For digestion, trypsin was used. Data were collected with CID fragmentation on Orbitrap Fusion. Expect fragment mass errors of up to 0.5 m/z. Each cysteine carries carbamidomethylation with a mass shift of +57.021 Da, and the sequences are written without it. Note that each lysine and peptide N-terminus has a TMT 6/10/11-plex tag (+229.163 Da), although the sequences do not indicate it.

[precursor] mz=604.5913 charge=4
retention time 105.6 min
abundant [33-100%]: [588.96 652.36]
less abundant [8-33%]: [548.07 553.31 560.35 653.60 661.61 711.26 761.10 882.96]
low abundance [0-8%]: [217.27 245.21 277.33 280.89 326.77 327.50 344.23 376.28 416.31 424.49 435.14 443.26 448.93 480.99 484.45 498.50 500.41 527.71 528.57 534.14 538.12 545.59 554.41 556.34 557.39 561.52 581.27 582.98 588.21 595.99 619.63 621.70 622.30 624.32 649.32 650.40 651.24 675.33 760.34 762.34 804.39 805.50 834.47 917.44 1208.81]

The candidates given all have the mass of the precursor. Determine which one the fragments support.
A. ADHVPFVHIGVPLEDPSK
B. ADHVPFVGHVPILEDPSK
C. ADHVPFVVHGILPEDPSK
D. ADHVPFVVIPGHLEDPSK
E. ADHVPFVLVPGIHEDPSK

Selected: D, ADHVPFVVIPGHLEDPSK. Matching b and y ions: 27 for A, 25 for B, 25 for C, 29 for D and 26 for E.

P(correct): 0.99
Interpreted peaks: b3++ (277.33); b4++ (326.77); b2+ (416.31); b6++ (448.93); b7++ (498.50); b8++ (548.07); b3+ (553.31); b3+ M+1 (554.41); y3+ (560.35); y3+ M+1 (561.52); y14+++ (588.96); b4+ (652.36); y10++ (661.61); y4+ (675.33); y11++ (711.26); y12++ (760.34); y5+ (804.39); y5+ M+1 (805.50); y13++ (834.47); y14++ (882.96)